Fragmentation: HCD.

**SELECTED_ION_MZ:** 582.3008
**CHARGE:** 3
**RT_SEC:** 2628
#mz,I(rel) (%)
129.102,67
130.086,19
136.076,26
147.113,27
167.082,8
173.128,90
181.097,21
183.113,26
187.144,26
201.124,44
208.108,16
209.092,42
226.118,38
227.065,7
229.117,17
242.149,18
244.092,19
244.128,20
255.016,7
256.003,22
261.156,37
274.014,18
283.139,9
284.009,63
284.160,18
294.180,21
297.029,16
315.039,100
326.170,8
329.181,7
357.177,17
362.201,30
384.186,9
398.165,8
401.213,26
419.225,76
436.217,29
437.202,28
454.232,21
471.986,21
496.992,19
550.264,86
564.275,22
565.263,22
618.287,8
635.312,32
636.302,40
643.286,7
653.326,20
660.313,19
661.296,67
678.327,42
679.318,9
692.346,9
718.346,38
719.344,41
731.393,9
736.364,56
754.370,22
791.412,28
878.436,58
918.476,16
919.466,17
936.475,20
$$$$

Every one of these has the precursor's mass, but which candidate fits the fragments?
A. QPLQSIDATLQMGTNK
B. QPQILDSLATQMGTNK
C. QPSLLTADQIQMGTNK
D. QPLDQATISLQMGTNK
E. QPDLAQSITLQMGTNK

Chosen: D (QPLDQATISLQMGTNK). How many b and y ions match? 8 for A, 7 for B, 9 for C, 12 for D and 10 for E.

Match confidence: almost certain
What each peak is: y1-H2O (129.102) | y1-NH3 (130.086) | y1 (147.113) | IS-CO internal (173.128) | IS-H2O internal (183.113) | IS internal (201.124) | b2-H2O (208.108) | b2-NH3 (209.092) | b2 (226.118) | LD internal (229.117) | LQ internal (242.149) | DQ internal (244.092) | y2-NH3 (244.128) | y2 (261.156) | PLD internal (326.170) | SLQ internal (329.181) | LDQ internal (357.177) | y3 (362.201) | y4-H2O (401.213) | y4 (419.225) | b4-H2O (436.217) | b4-NH3 (437.202) | b4 (454.232) | y5 (550.264) | b5-H2O (564.275) | b5-NH3 (565.263) | b6-H2O (635.312) | b6-NH3 (636.302) | b6 (653.326) | y6-H2O (660.313) | y6-NH3 (661.296) | y6 (678.327) | b7-H2O (736.364) | b7 (754.370) | y7 (791.412) | y8 (878.436) | b9-H2O (936.475)